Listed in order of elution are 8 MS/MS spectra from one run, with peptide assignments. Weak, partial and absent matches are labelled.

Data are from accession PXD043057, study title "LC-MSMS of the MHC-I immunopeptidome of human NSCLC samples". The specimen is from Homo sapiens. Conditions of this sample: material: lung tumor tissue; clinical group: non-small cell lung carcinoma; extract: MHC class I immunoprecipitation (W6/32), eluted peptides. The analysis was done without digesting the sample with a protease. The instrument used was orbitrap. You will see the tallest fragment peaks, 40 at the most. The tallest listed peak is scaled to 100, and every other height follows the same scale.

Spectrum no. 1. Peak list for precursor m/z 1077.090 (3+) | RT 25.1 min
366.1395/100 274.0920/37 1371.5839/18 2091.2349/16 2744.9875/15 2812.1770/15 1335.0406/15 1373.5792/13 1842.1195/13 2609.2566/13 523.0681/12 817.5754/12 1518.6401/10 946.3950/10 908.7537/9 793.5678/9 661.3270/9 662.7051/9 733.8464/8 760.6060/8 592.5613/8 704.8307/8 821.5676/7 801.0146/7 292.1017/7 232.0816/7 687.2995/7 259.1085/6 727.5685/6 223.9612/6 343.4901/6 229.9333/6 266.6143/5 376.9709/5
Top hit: not identified

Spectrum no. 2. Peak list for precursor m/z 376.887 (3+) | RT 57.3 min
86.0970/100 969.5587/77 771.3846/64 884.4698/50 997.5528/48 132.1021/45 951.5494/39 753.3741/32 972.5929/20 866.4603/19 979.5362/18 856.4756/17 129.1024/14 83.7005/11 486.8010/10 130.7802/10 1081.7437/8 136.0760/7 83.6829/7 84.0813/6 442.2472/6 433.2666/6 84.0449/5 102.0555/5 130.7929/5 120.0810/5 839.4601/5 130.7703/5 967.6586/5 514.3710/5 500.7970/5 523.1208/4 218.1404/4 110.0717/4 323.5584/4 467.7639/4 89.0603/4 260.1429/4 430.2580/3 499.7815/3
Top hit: ERNNTRLLL
Confidence: 0.85
Fragment annotation:
84.0449 → E-H2O immonium
86.0970 → L/I immonium
102.0555 → a1
132.1021 → y1
514.3710 → y4
753.3741 → b6-H2O
771.3846 → b6
856.4756 → a7
866.4603 → b7-H2O
884.4698 → b7
969.5587 → a8
979.5362 → b8-H2O
997.5528 → b8

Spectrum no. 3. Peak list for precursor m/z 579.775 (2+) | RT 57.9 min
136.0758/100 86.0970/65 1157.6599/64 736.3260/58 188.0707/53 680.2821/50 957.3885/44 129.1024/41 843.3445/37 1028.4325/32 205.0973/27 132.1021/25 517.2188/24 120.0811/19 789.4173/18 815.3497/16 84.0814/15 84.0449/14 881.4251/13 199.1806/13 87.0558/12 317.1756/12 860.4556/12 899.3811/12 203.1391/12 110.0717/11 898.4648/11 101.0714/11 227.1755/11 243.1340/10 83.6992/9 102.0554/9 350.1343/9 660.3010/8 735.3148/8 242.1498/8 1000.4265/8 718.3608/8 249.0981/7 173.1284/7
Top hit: TRFTDDYQL
Confidence: 0.75
Fragment annotation:
84.0449 → Q-NH3 immonium
86.0970 → L/I immonium
101.0714 → Q immonium
120.0811 → F immonium
132.1021 → y1
136.0758 → Y immonium
242.1498 → y2-H2O
243.1340 → y2-NH3
736.3260 → b6
899.3811 → b7

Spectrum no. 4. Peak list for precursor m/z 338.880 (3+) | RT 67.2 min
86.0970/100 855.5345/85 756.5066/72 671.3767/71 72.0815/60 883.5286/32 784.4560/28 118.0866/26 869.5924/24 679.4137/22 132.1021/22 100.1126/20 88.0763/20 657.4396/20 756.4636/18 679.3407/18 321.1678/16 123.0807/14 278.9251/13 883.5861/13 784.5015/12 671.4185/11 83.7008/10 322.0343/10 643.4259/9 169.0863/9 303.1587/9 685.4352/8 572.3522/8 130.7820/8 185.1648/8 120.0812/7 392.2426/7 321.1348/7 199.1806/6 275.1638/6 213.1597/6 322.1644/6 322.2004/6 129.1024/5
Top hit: no peptide assigned

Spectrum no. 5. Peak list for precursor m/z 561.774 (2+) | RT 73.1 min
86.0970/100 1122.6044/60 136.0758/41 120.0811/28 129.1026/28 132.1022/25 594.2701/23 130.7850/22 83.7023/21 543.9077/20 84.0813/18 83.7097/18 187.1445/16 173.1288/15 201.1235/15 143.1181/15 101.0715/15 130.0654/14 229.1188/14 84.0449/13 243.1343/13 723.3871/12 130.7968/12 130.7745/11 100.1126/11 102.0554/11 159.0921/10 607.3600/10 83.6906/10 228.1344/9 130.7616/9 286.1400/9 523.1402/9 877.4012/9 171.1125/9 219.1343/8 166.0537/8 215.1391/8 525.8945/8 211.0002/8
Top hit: not identified

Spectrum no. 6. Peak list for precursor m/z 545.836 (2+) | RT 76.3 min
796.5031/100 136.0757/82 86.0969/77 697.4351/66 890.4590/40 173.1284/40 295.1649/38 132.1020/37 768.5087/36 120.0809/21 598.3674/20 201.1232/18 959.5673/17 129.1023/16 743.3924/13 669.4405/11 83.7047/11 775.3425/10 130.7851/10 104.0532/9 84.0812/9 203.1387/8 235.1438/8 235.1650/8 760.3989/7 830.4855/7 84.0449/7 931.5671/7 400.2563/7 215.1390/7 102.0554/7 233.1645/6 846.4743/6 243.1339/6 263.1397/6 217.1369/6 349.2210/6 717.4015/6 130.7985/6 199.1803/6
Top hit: RLQTVVVYL
Confidence: 0.85
Fragment annotation:
84.0449 → Q-NH3 immonium
86.0969 → L/I immonium
132.1020 → y1
136.0757 → Y immonium
173.1284 → internal TV-CO
201.1232 → internal TV
235.1438 → internal VY-CO
263.1397 → internal VY
295.1649 → y2
349.2210 → b6^2
598.3674 → b5
669.4405 → a6
697.4351 → b6
768.5087 → a7
796.5031 → b7
931.5671 → a8
959.5673 → b8

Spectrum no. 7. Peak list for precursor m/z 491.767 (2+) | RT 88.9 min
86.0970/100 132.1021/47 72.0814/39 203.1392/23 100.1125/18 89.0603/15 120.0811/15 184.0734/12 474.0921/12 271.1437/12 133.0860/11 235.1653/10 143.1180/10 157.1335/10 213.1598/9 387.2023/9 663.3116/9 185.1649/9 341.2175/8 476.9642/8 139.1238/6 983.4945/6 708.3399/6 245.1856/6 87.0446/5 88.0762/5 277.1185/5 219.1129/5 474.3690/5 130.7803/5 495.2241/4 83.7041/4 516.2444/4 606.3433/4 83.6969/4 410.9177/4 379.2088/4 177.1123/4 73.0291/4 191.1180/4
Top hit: FAFESVVAI
Confidence: 0.80
Fragment annotation:
72.0814 → V immonium
86.0970 → L/I immonium
120.0811 → F immonium
132.1021 → y1
191.1180 → a2
203.1392 → y2
219.1129 → b2
277.1185 → internal FE
495.2241 → b4
663.3116 → b6-H2O

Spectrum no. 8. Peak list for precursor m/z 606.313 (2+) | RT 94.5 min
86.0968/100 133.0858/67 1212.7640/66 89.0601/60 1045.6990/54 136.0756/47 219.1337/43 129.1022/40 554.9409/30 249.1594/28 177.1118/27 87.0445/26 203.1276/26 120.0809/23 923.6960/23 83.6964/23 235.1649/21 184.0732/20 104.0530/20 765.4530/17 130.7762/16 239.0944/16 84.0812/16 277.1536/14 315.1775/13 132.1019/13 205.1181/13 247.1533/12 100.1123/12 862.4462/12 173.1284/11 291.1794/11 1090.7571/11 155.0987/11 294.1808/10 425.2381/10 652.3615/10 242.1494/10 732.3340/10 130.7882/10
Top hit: unknown